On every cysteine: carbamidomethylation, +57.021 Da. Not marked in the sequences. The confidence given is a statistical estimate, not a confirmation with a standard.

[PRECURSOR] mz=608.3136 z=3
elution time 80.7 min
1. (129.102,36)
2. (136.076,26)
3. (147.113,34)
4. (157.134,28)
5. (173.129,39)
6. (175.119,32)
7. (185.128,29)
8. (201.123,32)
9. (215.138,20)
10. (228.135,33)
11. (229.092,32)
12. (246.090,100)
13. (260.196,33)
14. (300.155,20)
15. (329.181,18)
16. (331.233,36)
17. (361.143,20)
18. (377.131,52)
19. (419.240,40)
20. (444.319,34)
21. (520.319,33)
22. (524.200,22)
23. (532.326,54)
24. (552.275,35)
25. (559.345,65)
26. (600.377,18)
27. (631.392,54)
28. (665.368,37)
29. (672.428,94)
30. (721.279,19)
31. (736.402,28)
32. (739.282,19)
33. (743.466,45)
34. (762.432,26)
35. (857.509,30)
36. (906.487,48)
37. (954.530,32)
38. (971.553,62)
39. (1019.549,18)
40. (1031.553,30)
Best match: MNMFQSINNALDIALK 99%
Mods: none; Formula: C79H131N21O24S2; Monoisotopic mass: 1821.9117 Da; Matched intensity: 63%; Cleavages seen: 12 of 15; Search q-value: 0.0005; Protein match: 2-oxoisovalerate dehydrogenase subunit beta, mitochondrial (PSYICH_LOCUS10379, A0A9P0GHX0); Position in protein: 48-63; Taxon: Psylliodes chrysocephalus; Order not shown by the fragments: M1-N2, Q5-I7
Identified fragments: y1-18 at 129.102, y1 at 147.113, AL-28 internal at 157.134, SI-28 internal at 173.129, AL internal at 185.128, SI internal at 201.123, IN internal at 228.135, NN internal at 229.092, b2 at 246.090, y2 at 260.196, ALD internal at 300.155, QSI internal at 329.181, y3 at 331.233, b3 at 377.131, y4 at 444.319, b4 at 524.200, y5 at 559.345, y6 at 672.428, b6-18 at 721.279, y7 at 743.466, y8 at 857.509, y9-17 at 954.530, y9 at 971.553

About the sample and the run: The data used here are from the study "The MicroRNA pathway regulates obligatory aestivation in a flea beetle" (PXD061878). The sample was taken from Psylliodes chrysocephalus. Peptides were generated by digestion with trypsin. Instrument and fragmentation method: Q Exactive, HCD.